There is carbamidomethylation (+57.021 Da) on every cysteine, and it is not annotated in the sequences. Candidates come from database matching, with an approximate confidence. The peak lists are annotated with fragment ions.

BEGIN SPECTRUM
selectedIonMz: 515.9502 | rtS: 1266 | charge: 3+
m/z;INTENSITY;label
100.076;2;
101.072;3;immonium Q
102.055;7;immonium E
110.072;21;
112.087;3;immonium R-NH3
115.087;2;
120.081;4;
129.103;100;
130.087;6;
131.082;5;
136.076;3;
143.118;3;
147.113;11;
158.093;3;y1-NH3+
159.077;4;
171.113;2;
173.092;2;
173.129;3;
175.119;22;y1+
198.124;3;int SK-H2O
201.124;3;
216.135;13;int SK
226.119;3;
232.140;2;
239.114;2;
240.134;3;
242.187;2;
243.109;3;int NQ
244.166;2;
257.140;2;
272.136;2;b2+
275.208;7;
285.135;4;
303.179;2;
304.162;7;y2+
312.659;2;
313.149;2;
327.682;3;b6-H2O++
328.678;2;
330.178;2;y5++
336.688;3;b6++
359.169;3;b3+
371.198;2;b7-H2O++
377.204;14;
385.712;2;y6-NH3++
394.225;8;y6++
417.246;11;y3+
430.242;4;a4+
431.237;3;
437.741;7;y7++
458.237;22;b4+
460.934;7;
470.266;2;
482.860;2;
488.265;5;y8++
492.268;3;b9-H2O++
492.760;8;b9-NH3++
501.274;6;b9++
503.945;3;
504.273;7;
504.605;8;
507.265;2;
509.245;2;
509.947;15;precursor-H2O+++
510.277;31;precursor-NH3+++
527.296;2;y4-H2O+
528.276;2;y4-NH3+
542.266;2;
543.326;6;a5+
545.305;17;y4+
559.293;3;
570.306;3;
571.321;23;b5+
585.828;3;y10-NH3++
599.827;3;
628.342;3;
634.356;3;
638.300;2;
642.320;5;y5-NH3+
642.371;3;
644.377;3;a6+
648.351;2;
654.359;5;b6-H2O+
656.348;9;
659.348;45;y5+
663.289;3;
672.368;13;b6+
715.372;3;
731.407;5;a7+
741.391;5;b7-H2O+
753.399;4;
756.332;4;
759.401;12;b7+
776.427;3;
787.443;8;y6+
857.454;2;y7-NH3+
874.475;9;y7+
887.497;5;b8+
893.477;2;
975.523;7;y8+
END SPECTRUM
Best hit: RDSVLTSKNQIER - 99%
Modified residues: none
Molecular formula: C63H112N22O23
Bonds covered: 11 of 12
From protein: DnaJ homolog subfamily C member 8 (DNAJC8, O75937)
Location: 33-45
Stretches of unproven order: R1-D2

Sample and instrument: Material from Homo sapiens was analysed. Experimental condition: strain: K562; material: cytoplasmic fraction; extract: total protein; method: nanoLC-MS/MS Q Exactive Plus, data-dependent. The enzyme used for digestion was trypsin. Ion dissociation was performed by HCD.